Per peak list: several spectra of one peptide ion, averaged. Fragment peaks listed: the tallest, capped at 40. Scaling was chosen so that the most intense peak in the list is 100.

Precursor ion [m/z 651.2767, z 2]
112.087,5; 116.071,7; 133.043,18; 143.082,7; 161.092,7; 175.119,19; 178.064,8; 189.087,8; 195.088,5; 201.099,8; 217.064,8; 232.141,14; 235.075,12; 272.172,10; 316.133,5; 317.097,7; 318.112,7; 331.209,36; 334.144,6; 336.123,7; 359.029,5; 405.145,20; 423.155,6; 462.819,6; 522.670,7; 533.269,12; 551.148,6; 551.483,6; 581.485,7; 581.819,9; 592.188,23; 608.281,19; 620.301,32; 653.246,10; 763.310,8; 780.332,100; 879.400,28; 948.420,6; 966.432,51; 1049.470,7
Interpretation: STM[+15.9949]SVC[+57.0215]SSDVGR [confident]
Modifications: oxidation on M3 and carbamidomethylation on C6; Theoretical neutral mass: 1300.5388 Da
Peak assignments:
112.087,immonium R-NH3
133.043,immonium C(cam)
161.092,a2+
175.119,y1+
189.087,b2+
217.064,internal-M[+15.9949]S-H2O
232.141,y2+
235.075,internal-M[+15.9949]S
316.133,internal-M[+15.9949]SV-H2O
318.112,b3-H2O+
331.209,y3+
334.144,internal-M[+15.9949]SV
336.123,b3+
405.145,b4-H2O+
423.155,b4+
533.269,y5+
620.301,y6+
763.310,y7-NH3+
780.332,y7+
879.400,y8+
948.420,y9-H2O+
966.432,y9+
1049.470,y10-CH4SO+

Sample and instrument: Organism(s): Homo sapiens. The fragmentation method was HCD.